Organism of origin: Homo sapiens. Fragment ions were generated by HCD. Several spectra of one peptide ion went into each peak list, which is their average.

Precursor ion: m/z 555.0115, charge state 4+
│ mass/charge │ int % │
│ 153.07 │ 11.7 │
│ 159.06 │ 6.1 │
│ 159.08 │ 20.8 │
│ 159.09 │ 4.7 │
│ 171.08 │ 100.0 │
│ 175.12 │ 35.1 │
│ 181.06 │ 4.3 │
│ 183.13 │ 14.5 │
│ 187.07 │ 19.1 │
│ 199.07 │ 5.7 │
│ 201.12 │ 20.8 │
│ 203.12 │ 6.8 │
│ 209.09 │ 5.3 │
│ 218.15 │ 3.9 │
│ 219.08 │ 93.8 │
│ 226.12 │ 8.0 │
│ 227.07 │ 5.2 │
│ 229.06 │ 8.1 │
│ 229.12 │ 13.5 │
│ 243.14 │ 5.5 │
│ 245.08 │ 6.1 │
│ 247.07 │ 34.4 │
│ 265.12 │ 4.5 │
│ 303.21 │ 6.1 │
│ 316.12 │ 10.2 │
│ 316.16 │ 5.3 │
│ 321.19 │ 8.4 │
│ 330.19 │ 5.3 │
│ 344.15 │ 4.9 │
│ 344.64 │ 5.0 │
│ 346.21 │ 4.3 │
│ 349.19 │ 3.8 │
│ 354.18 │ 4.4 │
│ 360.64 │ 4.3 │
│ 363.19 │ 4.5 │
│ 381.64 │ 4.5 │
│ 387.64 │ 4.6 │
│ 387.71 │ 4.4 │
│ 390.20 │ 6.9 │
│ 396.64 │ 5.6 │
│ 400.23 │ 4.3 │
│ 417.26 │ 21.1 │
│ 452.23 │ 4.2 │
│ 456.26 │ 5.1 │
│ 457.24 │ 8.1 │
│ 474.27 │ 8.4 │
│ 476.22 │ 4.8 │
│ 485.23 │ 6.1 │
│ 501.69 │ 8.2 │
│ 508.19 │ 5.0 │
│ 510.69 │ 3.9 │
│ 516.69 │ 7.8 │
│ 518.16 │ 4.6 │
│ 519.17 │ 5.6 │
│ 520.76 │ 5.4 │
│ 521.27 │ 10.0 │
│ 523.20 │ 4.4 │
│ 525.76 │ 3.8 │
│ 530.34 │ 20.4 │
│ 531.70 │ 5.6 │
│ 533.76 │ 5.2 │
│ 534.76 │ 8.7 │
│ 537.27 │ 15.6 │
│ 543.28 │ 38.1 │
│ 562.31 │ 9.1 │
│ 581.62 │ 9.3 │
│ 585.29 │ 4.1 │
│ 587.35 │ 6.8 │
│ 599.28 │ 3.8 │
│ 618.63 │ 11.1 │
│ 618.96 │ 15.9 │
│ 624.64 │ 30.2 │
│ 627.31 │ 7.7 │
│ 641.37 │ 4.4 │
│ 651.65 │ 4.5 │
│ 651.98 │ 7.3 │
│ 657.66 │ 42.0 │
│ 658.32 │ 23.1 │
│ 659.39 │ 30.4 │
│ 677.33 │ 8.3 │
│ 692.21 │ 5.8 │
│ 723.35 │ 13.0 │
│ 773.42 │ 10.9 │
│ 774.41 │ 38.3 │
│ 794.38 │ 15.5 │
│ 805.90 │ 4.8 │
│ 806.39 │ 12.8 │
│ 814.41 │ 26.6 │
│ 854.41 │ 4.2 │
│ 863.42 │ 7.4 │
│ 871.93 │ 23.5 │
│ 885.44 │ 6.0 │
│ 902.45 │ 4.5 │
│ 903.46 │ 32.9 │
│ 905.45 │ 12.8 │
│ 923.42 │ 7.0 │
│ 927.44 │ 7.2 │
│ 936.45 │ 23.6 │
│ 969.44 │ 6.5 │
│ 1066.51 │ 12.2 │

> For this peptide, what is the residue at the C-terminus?
It is arginine (R).

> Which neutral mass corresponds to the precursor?
2216.017 Da, where the mass equals 4 times (m/z − 1.00728).

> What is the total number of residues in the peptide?
17 amino acid residues.

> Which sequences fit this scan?
DMVEDYRNKYEDEINKR
Match confidence: near certain, 99%

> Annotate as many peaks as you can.
175.12 y1, 201.12 int VE-CO, 219.08 a2, 227.07 int ED-H2O, 229.06 b2-H2O, 229.12 int VE, 243.14 int NK, 245.08 int ED, 247.07 b2, 303.21 y2, 321.19 y5-H2O^2, 330.19 y5^2, 344.15 int VED, 387.71 y6^2, 400.23 y3-NH3, 417.26 y3, 452.23 y7^2, 530.34 y4, 533.76 y8^2, 543.28 y12^3, 562.31 int YRNK, 581.62 y13^3, 624.64 y14^3, 641.37 y5-H2O, 657.66 y15^3, 659.39 y5, 774.41 y6, 805.90 y12-NH3^2, 814.41 y12^2, 863.42 y13-NH3^2, 871.93 y13^2, 885.44 y7-H2O, 903.46 y7, 927.44 y14-H2O^2, 936.45 y14^2, 1066.51 y8